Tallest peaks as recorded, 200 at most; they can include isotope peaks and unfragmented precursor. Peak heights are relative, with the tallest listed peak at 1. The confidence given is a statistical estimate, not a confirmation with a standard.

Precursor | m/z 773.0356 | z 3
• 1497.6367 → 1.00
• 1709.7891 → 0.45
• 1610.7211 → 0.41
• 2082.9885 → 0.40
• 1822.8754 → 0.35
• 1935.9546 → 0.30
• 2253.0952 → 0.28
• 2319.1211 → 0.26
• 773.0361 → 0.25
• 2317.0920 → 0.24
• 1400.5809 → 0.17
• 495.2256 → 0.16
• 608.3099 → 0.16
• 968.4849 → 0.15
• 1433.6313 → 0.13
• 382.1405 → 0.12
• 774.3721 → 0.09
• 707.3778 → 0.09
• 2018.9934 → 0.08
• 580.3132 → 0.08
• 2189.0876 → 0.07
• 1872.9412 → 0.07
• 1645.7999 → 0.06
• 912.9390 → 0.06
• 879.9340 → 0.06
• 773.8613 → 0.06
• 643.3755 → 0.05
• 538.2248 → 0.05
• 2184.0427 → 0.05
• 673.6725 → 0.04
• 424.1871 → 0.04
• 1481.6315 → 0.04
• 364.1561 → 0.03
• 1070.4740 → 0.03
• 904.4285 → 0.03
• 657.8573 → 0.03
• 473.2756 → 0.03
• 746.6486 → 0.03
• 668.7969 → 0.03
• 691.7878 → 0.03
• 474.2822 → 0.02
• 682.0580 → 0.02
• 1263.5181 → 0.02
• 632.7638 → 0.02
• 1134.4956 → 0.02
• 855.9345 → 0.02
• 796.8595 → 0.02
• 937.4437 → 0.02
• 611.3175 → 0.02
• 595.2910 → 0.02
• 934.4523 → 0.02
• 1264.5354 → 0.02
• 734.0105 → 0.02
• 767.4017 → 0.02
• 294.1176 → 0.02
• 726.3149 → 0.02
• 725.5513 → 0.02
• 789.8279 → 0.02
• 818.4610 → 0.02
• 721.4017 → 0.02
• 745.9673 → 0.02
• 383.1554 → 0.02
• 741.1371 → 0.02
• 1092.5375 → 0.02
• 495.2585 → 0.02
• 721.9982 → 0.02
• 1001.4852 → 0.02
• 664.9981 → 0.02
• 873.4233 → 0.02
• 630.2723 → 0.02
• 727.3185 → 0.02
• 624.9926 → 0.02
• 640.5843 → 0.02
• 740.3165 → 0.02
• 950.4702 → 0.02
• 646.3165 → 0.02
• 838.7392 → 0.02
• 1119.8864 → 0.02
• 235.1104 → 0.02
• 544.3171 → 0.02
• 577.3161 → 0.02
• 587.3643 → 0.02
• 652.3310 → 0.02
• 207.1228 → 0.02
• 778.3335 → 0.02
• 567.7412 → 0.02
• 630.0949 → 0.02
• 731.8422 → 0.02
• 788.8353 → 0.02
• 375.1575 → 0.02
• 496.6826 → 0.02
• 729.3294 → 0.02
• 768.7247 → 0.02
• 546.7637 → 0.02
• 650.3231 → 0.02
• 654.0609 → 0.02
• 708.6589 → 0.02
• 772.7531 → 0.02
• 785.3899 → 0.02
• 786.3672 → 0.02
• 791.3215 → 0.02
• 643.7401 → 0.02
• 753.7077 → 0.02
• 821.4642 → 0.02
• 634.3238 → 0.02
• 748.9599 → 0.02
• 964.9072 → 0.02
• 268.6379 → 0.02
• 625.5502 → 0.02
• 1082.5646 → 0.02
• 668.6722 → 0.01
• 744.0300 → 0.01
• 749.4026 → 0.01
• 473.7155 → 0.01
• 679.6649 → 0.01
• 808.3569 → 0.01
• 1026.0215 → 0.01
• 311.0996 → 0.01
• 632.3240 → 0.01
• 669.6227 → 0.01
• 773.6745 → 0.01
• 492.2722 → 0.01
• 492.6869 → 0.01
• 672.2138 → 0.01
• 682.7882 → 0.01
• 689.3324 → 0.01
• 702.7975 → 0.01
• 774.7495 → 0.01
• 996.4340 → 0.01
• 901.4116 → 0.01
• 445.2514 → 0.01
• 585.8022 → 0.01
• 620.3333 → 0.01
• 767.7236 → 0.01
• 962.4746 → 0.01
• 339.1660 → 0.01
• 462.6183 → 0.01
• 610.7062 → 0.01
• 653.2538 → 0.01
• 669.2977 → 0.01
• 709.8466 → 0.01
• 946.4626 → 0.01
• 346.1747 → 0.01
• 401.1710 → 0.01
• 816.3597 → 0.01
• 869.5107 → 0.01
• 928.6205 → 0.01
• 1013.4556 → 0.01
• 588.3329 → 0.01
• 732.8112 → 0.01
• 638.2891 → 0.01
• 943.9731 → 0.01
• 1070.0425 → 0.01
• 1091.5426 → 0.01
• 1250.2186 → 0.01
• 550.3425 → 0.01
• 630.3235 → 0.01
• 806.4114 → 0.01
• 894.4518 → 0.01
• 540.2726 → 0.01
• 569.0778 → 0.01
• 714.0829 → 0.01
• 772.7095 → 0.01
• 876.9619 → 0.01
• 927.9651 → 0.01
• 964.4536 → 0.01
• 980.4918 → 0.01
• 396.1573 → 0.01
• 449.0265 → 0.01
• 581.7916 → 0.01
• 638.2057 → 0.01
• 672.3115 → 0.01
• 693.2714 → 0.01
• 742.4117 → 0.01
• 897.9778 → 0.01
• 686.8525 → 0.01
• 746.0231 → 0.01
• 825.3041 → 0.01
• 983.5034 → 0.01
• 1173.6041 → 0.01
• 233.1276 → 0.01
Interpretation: AYM[Oxidation]LLVLPHEGSSLHDM[Oxidation]ESR, 99%
Modifications: oxidation on M3 and oxidation on M17
Calculated mass: 2316.0879 Da
Precursor mass error: -1.2 ppm
Share of listed intensity explained: 59%
Bonds covered: 11 of 19
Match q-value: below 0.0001
Observed mass: 2316.085 Da
Residues whose order the peaks leave open: A1-Y2, G11-H15, M17-R20
Peak annotations:
* 1497.6367 = y13
* 1709.7891 = y15
* 1610.7211 = y14
* 2082.9885 = y18
* 1822.8754 = y16
* 1935.9546 = y17
* 773.0361 = p 3+
* 2317.0920 = p
* 1400.5809 = y12
* 495.2256 = b4
* 608.3099 = b5
* 968.4849 = y17 2+
* 1433.6313 = y13-CH4SO
* 382.1405 = b3
* 707.3778 = b6
* 2018.9934 = y18-CH4SO
* 580.3132 = a5
* 643.3755 = b6-CH4SO
* 538.2248 = y4
* 424.1871 = internal YM[Oxidation]L
* 473.2756 = internal M[Oxidation]LLV
* 691.7878 = y12-H2O 2+
* 1263.5181 = y11
* 796.8595 = y14-H2O 2+
* 726.3149 = y6-CH4SO
* 727.3185 = y6-CH4SO isotope
* 740.3165 = y13-H2O 2+
* 235.1104 = b2
* 567.7412 = y10 2+
* 653.2538 = y5
* 1013.4556 = y9-CH4SO

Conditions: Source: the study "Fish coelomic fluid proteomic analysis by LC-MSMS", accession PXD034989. The protease here was trypsin. Data acquired on timsTOF Pro.